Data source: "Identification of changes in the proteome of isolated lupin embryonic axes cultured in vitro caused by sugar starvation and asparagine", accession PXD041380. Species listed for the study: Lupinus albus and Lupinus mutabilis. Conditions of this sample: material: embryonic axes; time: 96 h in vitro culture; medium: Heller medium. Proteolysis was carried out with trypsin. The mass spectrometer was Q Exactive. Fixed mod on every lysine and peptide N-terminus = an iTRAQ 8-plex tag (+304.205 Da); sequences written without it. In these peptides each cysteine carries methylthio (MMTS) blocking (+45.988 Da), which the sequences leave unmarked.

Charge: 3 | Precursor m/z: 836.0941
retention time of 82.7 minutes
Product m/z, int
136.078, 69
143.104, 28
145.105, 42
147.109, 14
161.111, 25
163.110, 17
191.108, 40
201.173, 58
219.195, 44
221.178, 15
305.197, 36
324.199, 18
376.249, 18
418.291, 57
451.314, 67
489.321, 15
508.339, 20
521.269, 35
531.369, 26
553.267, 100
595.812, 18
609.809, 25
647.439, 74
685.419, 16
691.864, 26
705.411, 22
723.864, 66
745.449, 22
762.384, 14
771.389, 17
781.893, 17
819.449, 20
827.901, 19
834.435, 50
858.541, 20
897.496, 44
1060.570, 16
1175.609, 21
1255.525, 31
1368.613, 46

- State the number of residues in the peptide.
  Residues: 17.

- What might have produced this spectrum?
  AM(ox)ASTHADILDYPDAYK
Estimated probability: 99%

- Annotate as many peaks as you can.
  immonium Y: 136.078
b1: 376.249
y1: 451.314
b8 2+: 553.267
b9 2+: 609.809
y3: 685.419
b11 2+: 723.864
y5: 897.496
y6: 1060.570
y7: 1175.609